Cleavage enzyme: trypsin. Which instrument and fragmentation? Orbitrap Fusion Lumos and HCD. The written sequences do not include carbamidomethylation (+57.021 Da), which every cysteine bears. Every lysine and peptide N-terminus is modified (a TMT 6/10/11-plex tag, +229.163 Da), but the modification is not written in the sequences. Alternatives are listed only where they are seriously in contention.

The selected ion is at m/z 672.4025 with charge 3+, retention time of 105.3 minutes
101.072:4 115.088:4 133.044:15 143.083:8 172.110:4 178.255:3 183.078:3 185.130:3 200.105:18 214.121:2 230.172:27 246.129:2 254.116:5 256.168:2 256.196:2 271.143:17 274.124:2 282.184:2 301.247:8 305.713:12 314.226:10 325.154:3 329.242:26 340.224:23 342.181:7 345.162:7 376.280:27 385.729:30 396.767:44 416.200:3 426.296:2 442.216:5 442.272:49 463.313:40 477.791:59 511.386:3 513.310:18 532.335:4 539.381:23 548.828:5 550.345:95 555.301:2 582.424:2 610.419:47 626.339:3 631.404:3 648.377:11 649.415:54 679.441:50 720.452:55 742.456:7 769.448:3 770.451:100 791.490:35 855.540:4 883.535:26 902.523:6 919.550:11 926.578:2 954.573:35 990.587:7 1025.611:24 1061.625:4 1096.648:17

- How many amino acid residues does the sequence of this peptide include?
  16 residues in total.

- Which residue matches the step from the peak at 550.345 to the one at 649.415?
  Observed 99.070, residue mass 99.068, matched to valine (V).

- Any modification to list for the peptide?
  None.

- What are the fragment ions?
  101.072	immonium Q
115.088	internal-AA-CO
133.044	immonium C(cam)
143.083	internal-AA
172.110	internal-AQ-CO
185.130	internal-IA
200.105	internal-AQ
214.121	internal-AAA
230.172	tag ion
246.129	internal-CL-CO
256.168	internal-LAA
271.143	internal-AAQ
274.124	internal-CL
282.184	internal-PIA
301.247	a1
329.242	b1
342.181	internal-AAAQ
345.162	internal-IAC
376.280	y1
416.200	internal-ACLA
426.296	b2
442.216	internal-PIAC
463.313	y2
511.386	a3
532.335	y3-H2O
539.381	b3
550.345	y3
555.301	internal-PIACL
582.424	a4
610.419	b4
626.339	internal-PIACLA
631.404	y4-H2O
649.415	y4
720.452	y5
742.456	a5
770.451	b5
791.490	y6
855.540	a6
883.535	b6
902.523	y7-NH3
919.550	y7
926.578	a7
954.573	b7
990.587	y8
1025.611	b8
1061.625	y9
1096.648	b9

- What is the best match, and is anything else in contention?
  VPIACLAAAQAAVSSK
Match confidence: 0.99
Alternative assignments: none found

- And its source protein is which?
  Pyruvate, phosphate dikinase (Dhaf_4251, B8FUI7), residues 865 to 880.

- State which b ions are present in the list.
  b1, b2, b3, b4, b5, b6, b7, b8 and b9.

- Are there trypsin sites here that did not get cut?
  No missed sites.